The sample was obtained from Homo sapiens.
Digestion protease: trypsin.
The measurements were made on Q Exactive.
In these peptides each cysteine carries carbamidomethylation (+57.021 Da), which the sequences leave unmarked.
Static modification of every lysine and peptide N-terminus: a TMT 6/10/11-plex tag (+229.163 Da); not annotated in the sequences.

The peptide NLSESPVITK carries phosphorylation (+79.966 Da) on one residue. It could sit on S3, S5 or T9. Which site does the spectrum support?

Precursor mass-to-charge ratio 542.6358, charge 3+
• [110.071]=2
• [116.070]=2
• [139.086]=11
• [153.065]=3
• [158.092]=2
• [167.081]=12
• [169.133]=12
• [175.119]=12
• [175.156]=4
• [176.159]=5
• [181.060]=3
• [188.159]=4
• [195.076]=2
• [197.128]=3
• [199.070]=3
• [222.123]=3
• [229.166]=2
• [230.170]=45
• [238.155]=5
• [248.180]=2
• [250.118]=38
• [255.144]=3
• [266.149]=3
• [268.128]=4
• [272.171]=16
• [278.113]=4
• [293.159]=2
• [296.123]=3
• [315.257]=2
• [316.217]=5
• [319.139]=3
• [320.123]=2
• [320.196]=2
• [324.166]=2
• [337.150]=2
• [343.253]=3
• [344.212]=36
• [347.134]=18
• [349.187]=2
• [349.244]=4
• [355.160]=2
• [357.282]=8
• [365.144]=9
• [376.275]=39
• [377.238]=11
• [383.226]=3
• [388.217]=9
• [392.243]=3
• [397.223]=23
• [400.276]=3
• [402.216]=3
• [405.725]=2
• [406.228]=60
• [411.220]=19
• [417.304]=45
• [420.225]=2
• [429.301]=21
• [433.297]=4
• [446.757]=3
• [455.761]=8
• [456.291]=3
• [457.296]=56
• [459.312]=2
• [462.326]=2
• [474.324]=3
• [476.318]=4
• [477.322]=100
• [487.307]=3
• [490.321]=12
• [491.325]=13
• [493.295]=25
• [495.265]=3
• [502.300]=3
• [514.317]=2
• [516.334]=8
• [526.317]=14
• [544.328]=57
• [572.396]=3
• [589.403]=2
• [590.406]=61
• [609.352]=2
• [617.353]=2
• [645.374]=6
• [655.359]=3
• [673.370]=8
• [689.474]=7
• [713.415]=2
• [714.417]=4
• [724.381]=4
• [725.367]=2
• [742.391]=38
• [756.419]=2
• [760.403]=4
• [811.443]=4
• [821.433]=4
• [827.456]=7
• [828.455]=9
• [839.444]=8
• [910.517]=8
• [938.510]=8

Looking at b3 at 544.328 and b4 at 673.370, the match is with S5, not with S3. Evidence: y2 at 477.322, y3 at 590.406 and y4 at 689.474. Fits S5. Does not fit T9. The peptide is NLSES[Phospho]PVITK, with the modification on S5.

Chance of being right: 0.99
Matched peaks:
169.133,internal-PV-CO
197.128,internal-PV
230.170,cleaved tag
316.217,a1
344.212,b1
376.275,y1
429.301,a2
457.296,b2
459.312,y2-H2O
477.322,y2
516.334,a3
526.317,b3-H2O
544.328,b3
572.396,y3-H2O
590.406,y3
645.374,a4
655.359,b4-H2O
673.370,b4
689.474,y4
742.391,b5-H3PO4
839.444,b6-H3PO4
938.510,b7-H3PO4